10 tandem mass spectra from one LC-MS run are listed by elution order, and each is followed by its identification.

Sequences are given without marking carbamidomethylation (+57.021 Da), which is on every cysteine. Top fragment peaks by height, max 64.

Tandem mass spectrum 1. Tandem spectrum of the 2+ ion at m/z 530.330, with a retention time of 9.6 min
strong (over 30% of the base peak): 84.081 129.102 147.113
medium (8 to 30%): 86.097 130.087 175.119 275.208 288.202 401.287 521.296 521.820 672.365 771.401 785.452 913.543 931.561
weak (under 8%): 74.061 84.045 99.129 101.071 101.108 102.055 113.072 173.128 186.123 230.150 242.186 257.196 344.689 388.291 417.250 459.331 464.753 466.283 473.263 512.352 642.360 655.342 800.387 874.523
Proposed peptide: KGSSLQAIKK, very strong, 99%
Modified residues: none | Matched intensity: 76% | Bonds covered: 6 of 9
Annotation:
y1 147.113
y2 275.208
y3 388.291
y4 459.331
y8 874.523
y9 931.561
y9²⁺ 466.283
b2 186.123
b7 672.365
b8 785.452
b9 913.543
y1-H2O 129.102
y1-NH3 130.087
y2-H2O 257.196
b7-NH3 655.342
a1 101.108
precursor-NH3²⁺ 521.820
internal-IK 242.186
immonium Q-NH3 84.045
immonium K-NH3 84.081
immonium L/I 86.097
immonium Q 101.071

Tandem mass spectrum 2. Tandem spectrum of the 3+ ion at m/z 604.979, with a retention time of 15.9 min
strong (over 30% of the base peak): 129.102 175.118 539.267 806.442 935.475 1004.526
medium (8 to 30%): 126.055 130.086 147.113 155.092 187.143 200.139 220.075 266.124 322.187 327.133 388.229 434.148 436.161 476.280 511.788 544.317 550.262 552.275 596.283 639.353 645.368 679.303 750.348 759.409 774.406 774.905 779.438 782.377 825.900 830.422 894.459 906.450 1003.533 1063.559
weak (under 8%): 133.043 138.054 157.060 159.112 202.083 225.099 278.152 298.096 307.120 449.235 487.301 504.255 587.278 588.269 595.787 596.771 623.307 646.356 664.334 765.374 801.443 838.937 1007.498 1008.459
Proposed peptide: HQAGEQVKETTQTVTR, strong, 90%
Modified residues: none | Matched intensity: 29% | Bonds covered: 6 of 15
Annotation:
y1 175.118
y4 476.280
y7 806.442
y8 935.475
y9 1063.559
y14²⁺ 774.406
b2 266.124
b7 750.348
b9 1007.498
b9²⁺ 504.255
b11-H2O²⁺ 596.283
y14²⁺+i 774.905

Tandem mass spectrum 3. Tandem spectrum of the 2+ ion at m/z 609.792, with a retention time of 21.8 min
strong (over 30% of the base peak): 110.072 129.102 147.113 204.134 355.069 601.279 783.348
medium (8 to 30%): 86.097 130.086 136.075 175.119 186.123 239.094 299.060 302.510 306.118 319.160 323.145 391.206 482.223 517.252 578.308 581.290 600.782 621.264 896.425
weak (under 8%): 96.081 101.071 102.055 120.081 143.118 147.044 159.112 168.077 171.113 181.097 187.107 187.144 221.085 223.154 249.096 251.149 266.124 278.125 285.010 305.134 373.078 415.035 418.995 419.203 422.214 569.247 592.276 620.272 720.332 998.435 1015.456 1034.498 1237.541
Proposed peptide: QGHISDVYDGK, very strong, 99%
Modified residues: none | Matched intensity: 66% | Bonds covered: 8 of 10
Annotation:
y1 147.113
y2 204.134
y3 319.160
y4 482.223
y5 581.290
y7 783.348
y8 896.425
y9²⁺ 517.252
b3 323.145
b9 1015.456
y1-H2O 129.102
y1-NH3 130.086
y2-H2O 186.123
y2-NH3 187.107
b2-H2O 168.077
b3-H2O 305.134
b3-NH3 306.118
b4-NH3 419.203
b6-H2O 620.272
b6-NH3 621.264
b7-NH3 720.332
a1 101.071
precursor-H2O²⁺ 600.782
precursor-NH3²⁺ 601.279
internal-HI-CO 223.154
internal-HI 251.149
immonium L/I 86.097
immonium H 110.072
immonium Y 136.075

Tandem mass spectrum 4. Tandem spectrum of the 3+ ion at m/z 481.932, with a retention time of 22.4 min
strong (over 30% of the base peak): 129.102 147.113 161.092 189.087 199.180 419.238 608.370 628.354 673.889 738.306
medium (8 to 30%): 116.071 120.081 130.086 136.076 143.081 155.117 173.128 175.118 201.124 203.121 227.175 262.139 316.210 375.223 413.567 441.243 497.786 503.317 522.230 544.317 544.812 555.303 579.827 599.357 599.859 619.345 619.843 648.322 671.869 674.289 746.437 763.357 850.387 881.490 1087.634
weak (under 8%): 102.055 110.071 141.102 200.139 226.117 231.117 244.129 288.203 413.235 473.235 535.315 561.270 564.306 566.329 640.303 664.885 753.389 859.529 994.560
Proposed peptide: TSPAARDELKLDK, very strong, 99%
Modified residues: none | Matched intensity: 46% | Bonds covered: 7 of 12
Annotation:
y1 147.113
y2 262.139
y3 375.223
y4 503.317
y10²⁺ 579.827
y11²⁺ 628.354
y11³⁺ 419.238
y12²⁺ 671.869
b2 189.087
y1-H2O 129.102
y1-NH3 130.086
y2-H2O 244.129
y11-H2O²⁺ 619.345
y11-NH3²⁺ 619.843
a2 161.092
internal-PAARDE 640.303
immonium E 102.055

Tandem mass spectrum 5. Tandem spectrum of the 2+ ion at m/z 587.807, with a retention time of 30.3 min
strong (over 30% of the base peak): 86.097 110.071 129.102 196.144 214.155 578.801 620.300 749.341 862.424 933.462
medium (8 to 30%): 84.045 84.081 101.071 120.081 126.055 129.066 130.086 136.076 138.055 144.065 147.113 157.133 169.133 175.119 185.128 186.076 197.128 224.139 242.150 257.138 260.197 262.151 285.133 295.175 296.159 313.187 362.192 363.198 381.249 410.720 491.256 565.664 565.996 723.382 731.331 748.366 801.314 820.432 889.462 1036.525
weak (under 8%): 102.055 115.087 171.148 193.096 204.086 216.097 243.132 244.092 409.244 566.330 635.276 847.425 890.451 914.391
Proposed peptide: QIALEEQTSR, very strong, 99%
Modified residues: none | Matched intensity: 56% | Bonds covered: 8 of 9
Annotation:
y1 175.119
y2 262.151
y3 363.198
y4 491.256
y5 620.300
y6 749.341
y7 862.424
y8 933.462
b2 242.150
b3 313.187
y6-H2O 731.331
b2-H2O 224.139
b3-H2O 295.175
b3-NH3 296.159
b4-NH3 409.244
a1 101.071
a2 214.155
precursor-H2O²⁺ 578.801
internal-IA-CO 157.133
internal-IA 185.128
internal-LE 243.132
immonium E-H2O 84.045
immonium L/I 86.097
immonium E 102.055

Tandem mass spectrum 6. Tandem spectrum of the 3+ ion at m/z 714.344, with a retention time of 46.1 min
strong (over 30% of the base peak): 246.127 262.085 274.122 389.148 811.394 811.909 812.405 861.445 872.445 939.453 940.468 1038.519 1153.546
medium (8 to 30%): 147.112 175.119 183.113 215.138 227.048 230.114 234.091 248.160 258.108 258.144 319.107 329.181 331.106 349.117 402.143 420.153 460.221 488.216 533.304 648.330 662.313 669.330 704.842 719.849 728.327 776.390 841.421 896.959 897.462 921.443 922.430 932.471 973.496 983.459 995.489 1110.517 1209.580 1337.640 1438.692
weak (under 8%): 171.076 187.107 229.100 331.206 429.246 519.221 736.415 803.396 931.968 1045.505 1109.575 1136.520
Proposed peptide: TCSAVALTQVDSGDRANFTK, strong, 90%
Modified residues: only the fixed ones | Matched intensity: 46% | Bonds covered: 13 of 19
Annotation:
y1 147.112
y2 248.160
y6 736.415
y9 995.489
y10 1110.517
y11 1209.580
y12 1337.640
y12²⁺ 669.330
y13 1438.692
y13²⁺ 719.849
y14²⁺ 776.390
y15²⁺ 811.909
y16²⁺ 861.445
y17²⁺ 896.959
y18²⁺ 940.468
b2 262.085
b3 349.117
b4 420.153
b5 519.221
y15-NH3²⁺ 803.396
y18-NH3²⁺ 931.968
b3-H2O 331.106
b4-H2O 402.143
a2 234.091
internal-SAV 258.144
internal-CSA 319.107
internal-TQV 329.181
y15²⁺+i 812.405
y17²⁺+i 897.462
y18-NH3²⁺+i 932.471
Likely interfering peptide: CLDVQYDTTGVR [z=2] - y1 175.119, b2 274.122, y3 331.206, b3 389.148, b4 488.216, y5 533.304, y6 648.330, y7 811.394, y8 939.453, y9 1038.519, y10 1153.546

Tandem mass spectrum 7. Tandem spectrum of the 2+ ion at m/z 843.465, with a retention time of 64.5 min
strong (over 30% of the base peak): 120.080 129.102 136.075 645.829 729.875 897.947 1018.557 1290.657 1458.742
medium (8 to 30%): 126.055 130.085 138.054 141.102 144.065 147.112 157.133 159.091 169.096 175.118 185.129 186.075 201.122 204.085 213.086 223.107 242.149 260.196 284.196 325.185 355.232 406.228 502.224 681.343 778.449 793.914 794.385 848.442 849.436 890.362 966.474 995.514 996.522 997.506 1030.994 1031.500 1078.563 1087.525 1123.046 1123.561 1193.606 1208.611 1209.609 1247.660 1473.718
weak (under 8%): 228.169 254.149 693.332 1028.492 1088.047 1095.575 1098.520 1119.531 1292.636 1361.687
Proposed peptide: VKPAPDEADFTAALLK, strong, 90%
Modified residues: none | Matched intensity: 36% | Bonds covered: 8 of 15
Annotation:
y1 147.112
y2 260.196
y10 1078.563
y11 1193.606
y12 1290.657
y12²⁺ 645.829
y13 1361.687
y13²⁺ 681.343
y14 1458.742
y14²⁺ 729.875
y15²⁺ 793.914
b2 228.169
y1-H2O 129.102
y1-NH3 130.085
immonium F 120.080

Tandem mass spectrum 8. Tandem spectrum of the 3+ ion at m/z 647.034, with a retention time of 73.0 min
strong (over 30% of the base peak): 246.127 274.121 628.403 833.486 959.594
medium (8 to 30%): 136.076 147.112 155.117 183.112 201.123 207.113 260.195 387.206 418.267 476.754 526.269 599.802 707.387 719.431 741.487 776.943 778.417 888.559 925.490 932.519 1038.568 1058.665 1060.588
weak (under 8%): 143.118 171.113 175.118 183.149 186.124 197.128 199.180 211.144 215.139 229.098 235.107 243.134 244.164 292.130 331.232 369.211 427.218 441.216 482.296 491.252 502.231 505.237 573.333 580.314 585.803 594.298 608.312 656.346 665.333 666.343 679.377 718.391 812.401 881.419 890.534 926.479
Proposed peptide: CLLDGKGHVAFIPLSALK, very strong, 99%
Modified residues: only the fixed ones | Matched intensity: 63% | Bonds covered: 12 of 17
Annotation:
y1 147.112
y2 260.195
y3 331.232
y4 418.267
y6 628.403
y7 741.487
y8 888.559
y9 959.594
y10 1058.665
y14²⁺ 719.431
y15²⁺ 776.943
y16²⁺ 833.486
b2 274.121
b3 387.206
b4 502.231
b8 881.419
b8²⁺ 441.216
b10²⁺ 526.269
b11²⁺ 599.802
b12²⁺ 656.346
y4-NH3²⁺ 201.123
a2 246.127
internal-VA-CO 143.118
internal-VA 171.113
internal-IP-CO 183.149
internal-GK 186.124
internal-IP 211.144
internal-PLSA 369.211
internal-PLSAL 482.296

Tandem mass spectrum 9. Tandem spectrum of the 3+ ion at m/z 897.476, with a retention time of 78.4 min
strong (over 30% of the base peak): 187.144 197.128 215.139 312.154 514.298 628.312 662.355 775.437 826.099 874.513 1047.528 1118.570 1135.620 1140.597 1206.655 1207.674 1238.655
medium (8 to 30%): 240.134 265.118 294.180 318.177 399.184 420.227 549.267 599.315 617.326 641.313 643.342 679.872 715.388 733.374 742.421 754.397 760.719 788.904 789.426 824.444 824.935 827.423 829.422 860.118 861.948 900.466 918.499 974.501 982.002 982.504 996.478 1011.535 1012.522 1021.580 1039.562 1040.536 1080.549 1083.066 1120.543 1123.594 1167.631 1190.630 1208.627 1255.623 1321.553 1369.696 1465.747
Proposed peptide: LTPVDSLEIKEPIHAFAWEPVGNK, very strong, 99%
Modified residues: none | Matched intensity: 57% | Bonds covered: 15 of 23
Annotation:
y3 318.177
y5 514.298
y6 643.342
y7 829.422
y8 900.466
y9 1047.528
y10 1118.570
y11 1255.623
y11²⁺ 628.312
y13 1465.747
y13²⁺ 733.374
y15²⁺ 861.948
y16²⁺ 918.499
y18²⁺ 1039.562
y19²⁺ 1083.066
y20²⁺ 1140.597
y22²⁺ 1238.655
y22³⁺ 826.099
b2 215.139
y14-H2O²⁺ 788.904
y17-NH3²⁺ 974.501
b2-H2O 197.128
b3-H2O 294.180
b11-H2O 1207.674
b11-NH3 1208.627
b19-NH3²⁺ 1080.549
b22-H2O²⁺ 1206.655
a2 187.144
internal-PVD 312.154
internal-PVDSLE 641.313

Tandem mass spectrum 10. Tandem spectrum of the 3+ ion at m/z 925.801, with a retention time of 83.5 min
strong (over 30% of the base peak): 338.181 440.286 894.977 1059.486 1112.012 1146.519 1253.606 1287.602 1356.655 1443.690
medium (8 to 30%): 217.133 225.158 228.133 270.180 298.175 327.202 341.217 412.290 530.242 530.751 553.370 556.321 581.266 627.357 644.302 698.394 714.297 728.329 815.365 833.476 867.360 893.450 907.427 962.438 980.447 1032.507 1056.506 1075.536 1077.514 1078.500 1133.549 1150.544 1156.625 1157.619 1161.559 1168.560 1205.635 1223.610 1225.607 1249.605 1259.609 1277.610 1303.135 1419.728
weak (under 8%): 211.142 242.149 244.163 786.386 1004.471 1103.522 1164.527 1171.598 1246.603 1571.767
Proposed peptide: AVVGLISQFCEKSPLSPFSFQDYR, very strong, 99%
Modified residues: only the fixed ones | Matched intensity: 59% | Bonds covered: 17 of 23
Annotation:
y2 338.181
y4 581.266
y5 728.329
y6 815.365
y7 962.438
y8 1059.486
y8²⁺ 530.242
y9 1146.519
y10 1259.609
y11 1356.655
y12 1443.690
y13 1571.767
y13²⁺ 786.386
y16²⁺ 1004.471
y18²⁺ 1112.012
y19²⁺ 1168.560
y21²⁺ 1253.606
y22²⁺ 1303.135
b3 270.180
b4 327.202
b5 440.286
b6 553.370
b13 1419.728
a5 412.290
internal-PL 211.142
internal-SPL 298.175

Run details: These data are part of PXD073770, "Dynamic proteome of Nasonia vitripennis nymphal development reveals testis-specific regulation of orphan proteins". This one is from Nasonia vitripennis. Protease for the digest: trypsin. Tandem mass spectra were obtained on Q Exactive HF.